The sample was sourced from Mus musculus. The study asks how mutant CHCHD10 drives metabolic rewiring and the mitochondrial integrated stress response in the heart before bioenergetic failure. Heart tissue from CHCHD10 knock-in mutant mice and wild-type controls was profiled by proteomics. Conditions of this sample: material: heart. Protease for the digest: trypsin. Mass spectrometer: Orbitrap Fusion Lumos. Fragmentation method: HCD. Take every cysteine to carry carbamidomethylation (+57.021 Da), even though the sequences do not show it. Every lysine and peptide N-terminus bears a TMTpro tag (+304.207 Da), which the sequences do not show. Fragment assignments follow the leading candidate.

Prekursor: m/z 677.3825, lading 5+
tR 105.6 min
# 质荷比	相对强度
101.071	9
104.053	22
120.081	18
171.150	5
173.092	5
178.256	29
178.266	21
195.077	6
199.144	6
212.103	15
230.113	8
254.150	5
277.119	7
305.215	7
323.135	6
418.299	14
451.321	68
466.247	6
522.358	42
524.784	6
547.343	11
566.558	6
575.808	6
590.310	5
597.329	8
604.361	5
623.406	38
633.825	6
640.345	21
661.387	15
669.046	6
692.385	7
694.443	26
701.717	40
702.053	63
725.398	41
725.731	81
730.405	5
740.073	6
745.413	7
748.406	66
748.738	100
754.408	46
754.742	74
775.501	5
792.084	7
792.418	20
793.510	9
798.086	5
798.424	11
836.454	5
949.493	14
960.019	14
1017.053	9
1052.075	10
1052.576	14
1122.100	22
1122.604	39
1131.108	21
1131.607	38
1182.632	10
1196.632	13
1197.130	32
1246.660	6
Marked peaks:
- 725.731: b16+++ M+1
- 754.742: b17+++ M+1
- 451.321: y1
- 702.053: b15+++ M+1
- 754.408: b17+++
- 522.358: y2
- 725.398: b16+++
- 701.717: b15+++
- 1122.604: b17-NH3++
- 1131.607: b17++ M+1
- 623.406: y3
- 1197.130: b18++ M+1
- 694.443: y4
- 1122.100: b17-H2O++
- 104.053: imm M
- 640.345: b13+++
- 1131.108: b17++
- 212.103: internal-AAS-H2O
- 1052.576: b15++ M+1
- 960.019: b13++
- 1196.632: b18++
- 798.424: b18+++ M+1
- 1052.075: b15++
- 101.071: imm Q
- 793.510: y5
- 230.113: internal-AAS
- 597.329: b12+++
- 305.215: tag ion
- 775.501: y5-H2O
- 798.086: b18+++
Best hit: RITQETIRQETEEIAASMVVVATAK (90%)
Mods: only the fixed ones
Chemical formula: C133[13C]14H254N36[15N]4O47S
Calculated mass: 3381.8787 Da
Explained intensity: 65%
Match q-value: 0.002
Source protein: Titin (Ttn, A2ASS6)
Residues: 550-574
Species: Mus musculus